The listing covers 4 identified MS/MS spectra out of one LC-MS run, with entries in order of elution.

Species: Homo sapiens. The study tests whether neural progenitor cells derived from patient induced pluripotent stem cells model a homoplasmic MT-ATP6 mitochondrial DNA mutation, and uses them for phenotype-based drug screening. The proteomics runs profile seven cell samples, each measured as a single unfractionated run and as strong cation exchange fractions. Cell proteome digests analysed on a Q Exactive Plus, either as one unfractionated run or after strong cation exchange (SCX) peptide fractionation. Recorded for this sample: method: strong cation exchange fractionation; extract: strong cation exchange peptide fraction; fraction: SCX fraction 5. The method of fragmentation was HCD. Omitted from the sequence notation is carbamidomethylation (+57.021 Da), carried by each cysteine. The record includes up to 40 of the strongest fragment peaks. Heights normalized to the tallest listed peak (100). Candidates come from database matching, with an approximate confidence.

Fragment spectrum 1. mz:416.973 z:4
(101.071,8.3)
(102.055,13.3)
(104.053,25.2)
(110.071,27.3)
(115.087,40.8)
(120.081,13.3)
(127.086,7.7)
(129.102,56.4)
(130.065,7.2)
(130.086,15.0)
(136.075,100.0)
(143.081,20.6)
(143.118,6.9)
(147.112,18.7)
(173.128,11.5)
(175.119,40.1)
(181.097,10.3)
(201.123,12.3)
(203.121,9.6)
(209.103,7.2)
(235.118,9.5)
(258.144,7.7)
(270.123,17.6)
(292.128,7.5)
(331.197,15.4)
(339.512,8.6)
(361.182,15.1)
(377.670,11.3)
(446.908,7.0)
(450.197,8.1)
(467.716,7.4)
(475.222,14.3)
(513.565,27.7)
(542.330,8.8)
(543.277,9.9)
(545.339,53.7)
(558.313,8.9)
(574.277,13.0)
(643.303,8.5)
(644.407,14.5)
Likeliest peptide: AASPHAVDGNTVELKR
P(correct): 0.90
Marked peaks: [(102.06, "imm. E"), (110.07, "imm. H"), (115.09, "a2"), (143.08, "b2"), (175.12, "y1"), (446.91, "y12+++"), (545.34, "y4"), (644.41, "y5")]

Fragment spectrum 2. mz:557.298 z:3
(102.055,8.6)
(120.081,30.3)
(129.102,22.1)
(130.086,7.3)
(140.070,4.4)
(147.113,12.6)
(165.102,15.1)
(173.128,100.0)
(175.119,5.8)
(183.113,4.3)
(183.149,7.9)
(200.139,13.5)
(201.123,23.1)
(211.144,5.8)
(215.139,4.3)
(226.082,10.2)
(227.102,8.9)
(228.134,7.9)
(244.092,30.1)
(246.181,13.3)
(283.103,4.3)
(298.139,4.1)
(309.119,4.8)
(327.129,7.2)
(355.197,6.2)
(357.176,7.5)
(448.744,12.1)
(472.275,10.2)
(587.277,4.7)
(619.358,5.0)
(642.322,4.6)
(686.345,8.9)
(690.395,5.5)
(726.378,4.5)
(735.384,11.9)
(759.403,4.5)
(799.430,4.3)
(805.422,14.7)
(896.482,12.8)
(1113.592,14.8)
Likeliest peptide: SLENIPEKWTPEVK
P(correct): 0.90
Marked peaks: [(102.06, "imm. E"), (129.10, "y1-H2O"), (130.09, "y1-NH3"), (147.11, "y1"), (173.13, "a2"), (183.11, "b2-H2O"), (183.15, "int IP-CO"), (200.14, "int NI-CO"), (201.12, "b2"), (211.14, "int IP"), (226.08, "int EN-H2O"), (227.10, "int PE"), (228.13, "int NI"), (244.09, "int EN"), (246.18, "y2"), (355.20, "int PEK"), (357.18, "int LEN"), (472.28, "y4"), (642.32, "int PEKWT"), (726.38, "y12-H2O++"), (735.38, "y12++"), (759.40, "y6"), (1113.59, "y9")]

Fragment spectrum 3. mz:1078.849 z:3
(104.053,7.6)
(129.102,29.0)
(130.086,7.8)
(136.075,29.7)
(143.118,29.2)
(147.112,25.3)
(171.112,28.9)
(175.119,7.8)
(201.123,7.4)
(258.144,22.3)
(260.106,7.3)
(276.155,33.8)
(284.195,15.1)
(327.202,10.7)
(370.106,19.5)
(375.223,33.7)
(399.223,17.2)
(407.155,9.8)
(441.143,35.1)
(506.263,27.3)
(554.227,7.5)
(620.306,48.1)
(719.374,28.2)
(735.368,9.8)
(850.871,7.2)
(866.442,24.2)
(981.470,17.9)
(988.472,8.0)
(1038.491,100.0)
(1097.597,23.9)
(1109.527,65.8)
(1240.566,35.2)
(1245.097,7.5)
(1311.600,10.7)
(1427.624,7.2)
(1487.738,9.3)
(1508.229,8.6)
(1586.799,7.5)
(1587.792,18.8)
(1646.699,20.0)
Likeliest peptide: GSLIVEKIMQSSSEVGYDAMAGDFVNMVEK
P(correct): 0.90
Marked peaks: [(104.05, "imm. M"), (129.10, "y1-H2O"), (130.09, "y1-NH3"), (136.08, "imm. Y"), (147.11, "y1"), (201.12, "int SL"), (258.14, "b3"), (260.11, "int MQ"), (276.16, "y2"), (375.22, "y3"), (407.16, "int GYDA"), (506.26, "y4"), (620.31, "y5"), (719.37, "y6"), (866.44, "y7"), (981.47, "y8"), (1038.49, "y9"), (1109.53, "y10"), (1240.57, "y11"), (1311.60, "y12")]

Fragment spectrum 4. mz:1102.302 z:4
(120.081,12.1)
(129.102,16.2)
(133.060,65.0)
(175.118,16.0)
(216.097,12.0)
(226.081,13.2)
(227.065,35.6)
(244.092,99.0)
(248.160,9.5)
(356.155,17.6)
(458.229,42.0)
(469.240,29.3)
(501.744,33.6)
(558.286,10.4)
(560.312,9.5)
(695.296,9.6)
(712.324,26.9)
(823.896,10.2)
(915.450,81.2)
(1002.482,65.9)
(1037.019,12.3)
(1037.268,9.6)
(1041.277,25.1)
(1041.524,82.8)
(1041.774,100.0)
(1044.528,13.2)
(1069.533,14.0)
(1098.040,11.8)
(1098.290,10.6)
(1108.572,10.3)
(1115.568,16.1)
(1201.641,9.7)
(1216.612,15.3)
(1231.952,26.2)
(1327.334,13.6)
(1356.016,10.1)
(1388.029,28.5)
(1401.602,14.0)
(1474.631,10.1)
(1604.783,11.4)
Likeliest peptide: DQPSGNLPFLKPDDIQYFDKLLVDVDESTLSPEEQKER via the M+1 peak
P(correct): 0.90
Marked peaks: [(120.08, "imm. F"), (175.12, "y1"), (216.10, "a2"), (226.08, "b2-H2O"), (227.07, "b2-NH3"), (244.09, "b2"), (356.16, "int PSGN"), (458.23, "y7++"), (469.24, "int PSGNL"), (501.74, "y8++"), (558.29, "y9++"), (560.31, "y4"), (695.30, "b7-NH3"), (712.32, "b7"), (823.90, "y14++"), (915.45, "y7"), (1002.48, "y8"), (1041.28, "y36++++"), (1041.52, "y36++++ iso1"), (1041.77, "y36++++ iso2"), (1069.53, "b10"), (1115.57, "y9"), (1216.61, "y10"), (1231.95, "y31+++"), (1388.03, "y36+++"), (1604.78, "y27++")]